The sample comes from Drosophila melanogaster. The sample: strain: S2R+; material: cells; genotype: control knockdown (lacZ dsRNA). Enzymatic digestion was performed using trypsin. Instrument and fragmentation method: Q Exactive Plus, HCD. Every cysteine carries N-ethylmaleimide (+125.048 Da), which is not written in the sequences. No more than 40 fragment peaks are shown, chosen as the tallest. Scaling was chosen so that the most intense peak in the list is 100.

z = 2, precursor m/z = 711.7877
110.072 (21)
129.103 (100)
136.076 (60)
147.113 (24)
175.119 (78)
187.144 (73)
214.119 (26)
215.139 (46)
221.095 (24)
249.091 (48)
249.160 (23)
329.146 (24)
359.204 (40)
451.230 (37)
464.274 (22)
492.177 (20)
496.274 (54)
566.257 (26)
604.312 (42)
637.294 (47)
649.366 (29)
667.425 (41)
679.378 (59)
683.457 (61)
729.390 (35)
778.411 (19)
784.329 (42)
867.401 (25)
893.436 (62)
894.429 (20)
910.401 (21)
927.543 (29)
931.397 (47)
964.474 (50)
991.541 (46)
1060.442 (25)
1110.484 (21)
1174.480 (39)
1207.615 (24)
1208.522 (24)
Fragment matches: 175.119: y1 +R, 451.230: y3 +FE, 566.257: y4 +D, 637.294: y5 +A, 784.329: y6 +M(ox), 931.397: y7 +F, 1060.442: y8 +E, 1174.480: y9 +N, 249.091: b2 +M(ox)T, 492.177: b4 +NE, 867.401: y7-64, 1110.484: y9-64, 221.095: a2
Sequence: M(ox)TNEFM(ox)ADFER
Estimated confidence: confident, 99%
Elemental formula: C59H87N15O22S2; Calculated mass: 1421.5592 Da; Error: +1.2 ppm; Intensity explained: 31%; Bonds covered: 8 of 10; Source protein: RE23139p1 (CG32920, Q9VEC8); Residues: 97-107; Organism: Drosophila melanogaster; Neutral mass: 1421.561 Da